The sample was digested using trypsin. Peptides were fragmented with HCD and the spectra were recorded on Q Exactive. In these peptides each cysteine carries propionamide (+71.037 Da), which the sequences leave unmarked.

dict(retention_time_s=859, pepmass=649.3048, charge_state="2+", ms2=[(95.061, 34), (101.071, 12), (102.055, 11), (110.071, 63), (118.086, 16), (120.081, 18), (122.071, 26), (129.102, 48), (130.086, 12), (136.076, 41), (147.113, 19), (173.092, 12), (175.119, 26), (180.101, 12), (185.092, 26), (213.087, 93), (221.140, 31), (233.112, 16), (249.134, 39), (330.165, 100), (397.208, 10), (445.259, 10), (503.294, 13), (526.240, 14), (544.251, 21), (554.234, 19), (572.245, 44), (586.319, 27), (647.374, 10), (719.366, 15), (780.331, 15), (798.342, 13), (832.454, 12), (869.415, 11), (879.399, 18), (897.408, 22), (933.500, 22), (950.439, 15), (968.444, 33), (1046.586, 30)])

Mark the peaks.
118.09 y1 +V, 233.11 y2 +D, 330.17 y3 +P, 572.25 b5, 798.34 b7 +PE, 897.41 b8 +V, 968.44 b9 +A, 554.23 b5-H2O, 780.33 b7-H2O, 879.40 b8-H2O, 950.44 b9-H2O, 102.06 a1, 173.09 a2, 544.25 a5, 869.42 a8, 185.09 int(PD-CO), 213.09 int(PD), 397.21 int(PEVA), 110.07 immonium H, 136.08 immonium Y

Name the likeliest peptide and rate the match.
EAAYHPEVAPDV
Confidence in the match: 0.99

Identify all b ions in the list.
b5, b7, b8 and b9.